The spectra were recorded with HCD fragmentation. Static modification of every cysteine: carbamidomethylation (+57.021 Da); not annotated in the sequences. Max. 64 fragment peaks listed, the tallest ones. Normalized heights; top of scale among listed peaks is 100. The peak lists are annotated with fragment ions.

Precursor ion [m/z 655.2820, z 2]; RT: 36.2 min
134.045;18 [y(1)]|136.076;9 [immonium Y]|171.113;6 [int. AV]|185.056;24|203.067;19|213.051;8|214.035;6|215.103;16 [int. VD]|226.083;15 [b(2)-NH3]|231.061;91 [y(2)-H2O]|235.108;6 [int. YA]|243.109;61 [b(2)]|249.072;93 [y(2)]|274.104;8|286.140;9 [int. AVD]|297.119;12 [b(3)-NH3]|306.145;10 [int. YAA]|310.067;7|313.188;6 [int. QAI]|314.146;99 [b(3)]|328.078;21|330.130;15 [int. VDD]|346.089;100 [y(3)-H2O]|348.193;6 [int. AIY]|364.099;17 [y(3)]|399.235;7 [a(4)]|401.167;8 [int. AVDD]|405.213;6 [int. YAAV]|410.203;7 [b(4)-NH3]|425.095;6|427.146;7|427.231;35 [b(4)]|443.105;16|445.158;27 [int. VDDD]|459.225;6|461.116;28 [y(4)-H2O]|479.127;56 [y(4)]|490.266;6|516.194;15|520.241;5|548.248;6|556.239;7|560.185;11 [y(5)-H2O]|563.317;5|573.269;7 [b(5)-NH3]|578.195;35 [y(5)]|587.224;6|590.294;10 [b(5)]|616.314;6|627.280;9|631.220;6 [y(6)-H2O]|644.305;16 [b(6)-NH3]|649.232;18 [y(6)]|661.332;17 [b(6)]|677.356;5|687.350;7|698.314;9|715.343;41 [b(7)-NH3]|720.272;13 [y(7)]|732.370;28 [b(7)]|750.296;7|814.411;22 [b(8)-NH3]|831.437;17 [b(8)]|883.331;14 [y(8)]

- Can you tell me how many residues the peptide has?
  12 amino acid residues.

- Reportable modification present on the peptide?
  No reportable modification.

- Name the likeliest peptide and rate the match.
  1. NQAIYAAVDDDD [very high, 99%]

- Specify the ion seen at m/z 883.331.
  m/z 883.331 is identified as y(8), representing the last 8 residues (YAAVDDDD), charge 1+.

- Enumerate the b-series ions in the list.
  b2, b3, b4, b5, b6, b7 and b8.

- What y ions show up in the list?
  y1, y2, y3, y4, y5, y6, y7 and y8.

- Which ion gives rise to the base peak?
  The signal at m/z 346.089 is annotated y(3)-H2O: the last 3 residues (DDD), charge 1+ after loss of water.